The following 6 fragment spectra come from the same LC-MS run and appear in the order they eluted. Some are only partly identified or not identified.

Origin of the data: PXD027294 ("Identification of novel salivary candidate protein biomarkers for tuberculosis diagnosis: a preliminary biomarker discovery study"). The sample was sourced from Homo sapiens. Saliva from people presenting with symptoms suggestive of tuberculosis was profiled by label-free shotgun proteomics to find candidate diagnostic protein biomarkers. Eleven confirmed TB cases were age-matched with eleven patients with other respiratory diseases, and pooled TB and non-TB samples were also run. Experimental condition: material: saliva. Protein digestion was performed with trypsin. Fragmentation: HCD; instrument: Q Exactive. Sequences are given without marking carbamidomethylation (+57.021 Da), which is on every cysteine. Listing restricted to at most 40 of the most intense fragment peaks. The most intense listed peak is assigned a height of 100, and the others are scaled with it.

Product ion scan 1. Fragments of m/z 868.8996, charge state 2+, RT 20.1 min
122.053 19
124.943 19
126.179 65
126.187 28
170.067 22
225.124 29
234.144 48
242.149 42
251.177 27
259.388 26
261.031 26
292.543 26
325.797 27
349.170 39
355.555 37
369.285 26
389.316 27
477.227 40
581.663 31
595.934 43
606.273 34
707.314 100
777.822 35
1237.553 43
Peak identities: 234.144: y(2); 349.170: y(3); 477.227: y(4); 606.273: y(5); 707.314: y(6); 1237.553: y(11); 242.149: b(2); 225.124: b(2)-NH3
Potential peptides:
- LQSGNSQESVTEQDSK - fairly confident
Bonds covered: 7 of 15
Observed mass: 1735.785 Da
Order not fixed by the main ion series: L1-Q2, S3-N5, S6-V10, S15-K16

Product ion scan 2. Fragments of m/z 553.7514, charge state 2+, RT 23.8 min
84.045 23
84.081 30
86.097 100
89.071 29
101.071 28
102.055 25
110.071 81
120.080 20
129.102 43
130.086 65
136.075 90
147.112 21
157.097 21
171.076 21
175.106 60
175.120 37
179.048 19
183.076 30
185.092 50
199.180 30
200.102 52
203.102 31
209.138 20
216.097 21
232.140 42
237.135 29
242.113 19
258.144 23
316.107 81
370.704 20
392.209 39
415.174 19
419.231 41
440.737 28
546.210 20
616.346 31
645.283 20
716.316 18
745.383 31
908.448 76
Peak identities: 179.048: y(1); 316.107: y(2); 415.174: y(3); 546.210: y(4); 645.283: y(5); 716.316: y(6); 203.102: b(2); 185.092: b(2)-H2O; 175.106: a(2); 258.144: SAV internal; 110.071: immonium H
Potential peptides:
- TTTSAVMVHC - confident
Bonds covered: 7 of 9
Organism: Homo sapiens
Observed mass: 1105.488 Da
Order not fixed by the main ion series: T3-S4

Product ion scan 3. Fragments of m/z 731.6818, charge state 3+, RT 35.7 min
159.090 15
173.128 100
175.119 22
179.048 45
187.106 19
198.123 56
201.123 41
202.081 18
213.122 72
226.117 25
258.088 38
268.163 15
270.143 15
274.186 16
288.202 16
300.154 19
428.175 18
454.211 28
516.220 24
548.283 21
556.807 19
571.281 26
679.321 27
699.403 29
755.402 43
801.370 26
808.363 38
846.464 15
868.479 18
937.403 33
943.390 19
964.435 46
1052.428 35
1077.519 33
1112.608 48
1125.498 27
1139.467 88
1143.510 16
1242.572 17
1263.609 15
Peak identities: 213.122: y(2); 516.220: b(4); 943.390: b(8); 1143.510: b(10); 1242.572: b(11); 1125.498: b(10)-H2O
Potential peptides:
- HYTNPSQDVTVPCPVPSTPP - fairly confident
Bonds covered: 5 of 19
Organism: Homo sapiens
Observed mass: 2192.024 Da
Order not fixed by the main ion series: H1-N4, P5-D8, V9-T10, P12-T18

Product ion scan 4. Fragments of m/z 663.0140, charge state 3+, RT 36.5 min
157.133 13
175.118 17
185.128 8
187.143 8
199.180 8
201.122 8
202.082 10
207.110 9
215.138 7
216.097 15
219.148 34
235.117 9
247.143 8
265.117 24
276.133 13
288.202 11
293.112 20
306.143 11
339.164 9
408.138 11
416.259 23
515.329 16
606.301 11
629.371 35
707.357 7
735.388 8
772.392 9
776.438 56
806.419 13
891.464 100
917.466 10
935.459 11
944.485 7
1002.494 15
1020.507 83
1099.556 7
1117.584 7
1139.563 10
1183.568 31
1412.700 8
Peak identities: 1412.700: y(12); 944.485: y(16)++; 247.143: b(2); 219.148: a(2)
Potential peptides:
- VFQSLPHENKPLTLSNY - tentative
Observed mass: 1986.020 Da

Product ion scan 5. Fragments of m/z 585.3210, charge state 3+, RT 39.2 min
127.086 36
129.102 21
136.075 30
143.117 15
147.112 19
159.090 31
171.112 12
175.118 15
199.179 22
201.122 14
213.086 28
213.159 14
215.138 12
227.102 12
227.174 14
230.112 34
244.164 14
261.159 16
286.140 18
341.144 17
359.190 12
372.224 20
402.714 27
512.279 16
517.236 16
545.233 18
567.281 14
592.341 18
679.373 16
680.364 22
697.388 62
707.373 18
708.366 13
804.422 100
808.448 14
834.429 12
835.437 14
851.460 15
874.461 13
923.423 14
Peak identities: none
Potential peptides: no confident match
Observed mass: 1752.941 Da

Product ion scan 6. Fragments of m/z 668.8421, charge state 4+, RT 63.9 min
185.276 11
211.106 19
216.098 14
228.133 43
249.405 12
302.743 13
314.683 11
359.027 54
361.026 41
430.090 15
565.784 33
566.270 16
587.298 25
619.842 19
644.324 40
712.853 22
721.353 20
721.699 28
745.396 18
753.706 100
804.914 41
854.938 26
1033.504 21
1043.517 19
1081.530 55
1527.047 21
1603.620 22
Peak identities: 587.298: y(8)++; 644.324: y(9)++; 712.853: y(10)++; 804.914: y(12)++; 1081.530: y(17)++; 721.353: y(17)+++; 753.706: y(18)+++; 228.133: b(2); 211.106: b(2)-NH3
Potential peptides:
- VQVSPPNENVAIHNPFRPWWER - fairly confident
Bonds covered: 7 of 21
Observed mass: 2671.339 Da
Order not fixed by the main ion series: V1-Q2, V3-S4, P6-V10, A11-I12, P15-R22